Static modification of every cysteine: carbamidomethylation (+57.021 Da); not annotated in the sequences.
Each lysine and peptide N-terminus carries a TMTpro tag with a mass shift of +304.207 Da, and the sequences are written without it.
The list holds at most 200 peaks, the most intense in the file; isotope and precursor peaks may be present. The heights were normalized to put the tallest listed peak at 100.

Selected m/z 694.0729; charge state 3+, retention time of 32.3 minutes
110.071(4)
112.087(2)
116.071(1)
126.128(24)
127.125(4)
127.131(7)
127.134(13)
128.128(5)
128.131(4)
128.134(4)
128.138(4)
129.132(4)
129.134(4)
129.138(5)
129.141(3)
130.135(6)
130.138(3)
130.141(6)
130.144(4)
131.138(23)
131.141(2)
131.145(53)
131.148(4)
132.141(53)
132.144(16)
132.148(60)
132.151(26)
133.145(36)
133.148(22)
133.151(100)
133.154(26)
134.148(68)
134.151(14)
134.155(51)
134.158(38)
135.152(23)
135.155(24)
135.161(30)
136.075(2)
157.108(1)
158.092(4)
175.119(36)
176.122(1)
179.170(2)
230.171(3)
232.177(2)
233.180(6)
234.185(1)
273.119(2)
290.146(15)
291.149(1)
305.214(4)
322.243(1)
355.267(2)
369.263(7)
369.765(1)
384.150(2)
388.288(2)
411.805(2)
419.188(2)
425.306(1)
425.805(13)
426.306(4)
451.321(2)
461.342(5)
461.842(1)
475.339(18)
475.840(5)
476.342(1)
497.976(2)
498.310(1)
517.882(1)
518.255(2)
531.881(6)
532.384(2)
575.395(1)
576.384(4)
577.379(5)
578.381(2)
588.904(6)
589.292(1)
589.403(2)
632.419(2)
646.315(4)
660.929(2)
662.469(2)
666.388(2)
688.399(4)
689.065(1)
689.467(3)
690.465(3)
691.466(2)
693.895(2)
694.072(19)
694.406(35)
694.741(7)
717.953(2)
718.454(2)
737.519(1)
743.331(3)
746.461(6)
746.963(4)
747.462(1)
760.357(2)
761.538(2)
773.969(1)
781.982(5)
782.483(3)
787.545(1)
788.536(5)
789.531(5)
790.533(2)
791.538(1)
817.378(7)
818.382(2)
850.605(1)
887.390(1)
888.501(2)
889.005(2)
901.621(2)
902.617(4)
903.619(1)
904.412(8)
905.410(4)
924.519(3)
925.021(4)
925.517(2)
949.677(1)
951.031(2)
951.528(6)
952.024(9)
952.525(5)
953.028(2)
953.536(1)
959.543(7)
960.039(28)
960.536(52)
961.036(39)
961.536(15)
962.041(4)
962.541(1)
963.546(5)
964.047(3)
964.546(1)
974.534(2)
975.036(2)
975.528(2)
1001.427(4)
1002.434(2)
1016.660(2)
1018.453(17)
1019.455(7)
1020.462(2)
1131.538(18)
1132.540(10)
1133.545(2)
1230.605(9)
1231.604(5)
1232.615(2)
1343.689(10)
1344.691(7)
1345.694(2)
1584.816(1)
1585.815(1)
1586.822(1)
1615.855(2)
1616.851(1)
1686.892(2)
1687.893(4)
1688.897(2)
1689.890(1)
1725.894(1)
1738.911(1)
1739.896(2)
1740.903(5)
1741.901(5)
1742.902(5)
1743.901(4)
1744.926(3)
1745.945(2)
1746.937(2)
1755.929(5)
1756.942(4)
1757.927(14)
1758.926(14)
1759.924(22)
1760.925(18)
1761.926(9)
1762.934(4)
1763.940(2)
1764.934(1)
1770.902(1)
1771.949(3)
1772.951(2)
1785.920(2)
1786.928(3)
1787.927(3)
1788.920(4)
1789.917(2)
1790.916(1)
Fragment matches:
- 175.119: y1
- 290.146: y2
- 419.188: y3
- 518.255: y4
- 589.292: y5
- 646.315: y6
- 760.357: y7
- 817.378: y8
- 904.412: y9
- 1018.453: y10
- 1131.538: y11
- 1230.605: y12
- 1343.689: y13
- 737.519: b1
- 369.263: b1++
- 850.605: b2
- 425.805: b2++
- 949.677: b3
- 475.339: b3++
- 531.881: b4++
- 588.904: b5++
- 632.419: b6++
- 660.929: b7++
- 717.953: b8++
- 746.461: b9++
- 781.982: b10++
- 157.108: y1-H2O
- 158.092: y1-NH3
- 273.119: y2-NH3
- 743.331: y7-NH3
- 887.390: y9-NH3
- 1001.427: y10-NH3
- 688.399: precursor-NH3+++
- 694.072: precursor+++
- 112.087: immonium R-NH3
- 305.214: cleaved tag
- 126.128: reporter ion
- 127.125: reporter ion
- 127.131: reporter ion
- 127.134: reporter ion
- 128.128: reporter ion
- 128.131: reporter ion
- 128.134: reporter ion
- 128.138: reporter ion
- 129.132: reporter ion
- 129.134: reporter ion
- 129.138: reporter ion
- 129.141: reporter ion
- 130.135: reporter ion
- 130.138: reporter ion
- 130.141: reporter ion
- 130.144: reporter ion
- 131.138: reporter ion
- 131.141: reporter ion
- 131.145: reporter ion
- 131.148: reporter ion
- 132.141: reporter ion
- 132.144: reporter ion
- 132.148: reporter ion
- 132.151: reporter ion
- 133.145: reporter ion
- 133.148: reporter ion
- 133.151: reporter ion
- 133.154: reporter ion
- 134.148: reporter ion
- 134.151: reporter ion
- 134.155: reporter ion
- 134.158: reporter ion
- 135.152: reporter ion
- 135.155: reporter ion
- 135.161: reporter ion
- 176.122: y1 isotope
- 291.149: y2 isotope
- 369.765: b1++ isotope
- 426.306: b2++ isotope
- 475.840: b3++ isotope
- 476.342: b3++ 2nd isotope
- 532.384: b4++ isotope
- 589.403: b5++ isotope
- 694.406: precursor+++ isotope
- 694.741: precursor+++ 2nd isotope
- 718.454: b8++ isotope
- 746.963: b9++ isotope
- 747.462: b9++ 2nd isotope
- 782.483: b10++ isotope
- 818.382: y8 isotope
- 905.410: y9 isotope
- 1002.434: y10-NH3 isotope
- 1019.455: y10 isotope
- 1020.462: y10 2nd isotope
- 1132.540: y11 isotope
- 1133.545: y11 2nd isotope
- 1231.604: y12 isotope
- 1232.615: y12 2nd isotope
- 1344.691: y13 isotope
- 1345.694: y13 2nd isotope
Best hit: KLVINSGNGAVEDR [99%]
Mods: only the fixed ones
Chemical formula: C77[13C]14H156N22[15N]4O28
Calculated mass: 2079.1933 Da
Precursor error: +1.7 ppm
Cleavages seen: 13 of 13
Species: Homo sapiens

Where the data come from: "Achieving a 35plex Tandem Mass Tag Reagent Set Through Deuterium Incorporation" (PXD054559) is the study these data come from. The sample analysed here came from Homo sapiens. Sample conditions: material: cells. The digest was prepared with trypsin. Fragmented using HCD.